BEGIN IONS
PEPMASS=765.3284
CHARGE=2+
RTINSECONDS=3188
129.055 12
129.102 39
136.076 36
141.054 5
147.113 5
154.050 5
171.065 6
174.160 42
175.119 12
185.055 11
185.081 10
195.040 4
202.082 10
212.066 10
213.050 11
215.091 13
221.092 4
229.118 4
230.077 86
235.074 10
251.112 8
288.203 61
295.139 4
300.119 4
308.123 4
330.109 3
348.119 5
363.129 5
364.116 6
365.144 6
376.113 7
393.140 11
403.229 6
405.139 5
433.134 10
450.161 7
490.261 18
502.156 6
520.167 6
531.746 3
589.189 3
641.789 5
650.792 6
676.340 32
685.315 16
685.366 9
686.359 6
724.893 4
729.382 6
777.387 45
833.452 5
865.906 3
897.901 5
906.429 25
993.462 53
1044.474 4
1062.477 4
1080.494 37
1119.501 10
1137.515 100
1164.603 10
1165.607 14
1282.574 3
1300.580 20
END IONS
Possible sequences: {"DNYGSSETWSDIR": 0.99}
Formula: C64H92N18O26 | Calculated mass: 1528.6430 Da | Precursor error: -0.5 ppm | Explained intensity: 69% | Bond coverage: 11 of 12 | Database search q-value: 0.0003 | Precursor neutral mass: 1528.642 Da | Order not shown by the fragments: D1-N2
What each peak is: 136.076 [imm(Y)], 175.119 [y1], 202.082 [a2], 212.066 [b2-H2O], 213.050 [b2-NH3], 221.092 [int(YG)], 229.118 [int(DI)], 230.077 [b2], 288.203 [y2], 308.123 [int(YGS)], 365.144 [a3], 376.113 [b3-NH3], 393.140 [b3], 403.229 [y3], 433.134 [b4-NH3], 450.161 [b4], 490.261 [y4], 520.167 [b5-NH3], 531.746 [y9-H2O++], 641.789 [y11-H2O++], 650.792 [y11++], 676.340 [y5], 777.387 [y6], 906.429 [y7], 993.462 [y8], 1062.477 [y9-H2O], 1080.494 [y9], 1119.501 [y10-H2O], 1137.515 [y10], 1282.574 [y11-H2O], 1300.580 [y11]

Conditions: The biological material was derived from Candida albicans. Proteolysis was carried out with trypsin. Run on Q Exactive HF.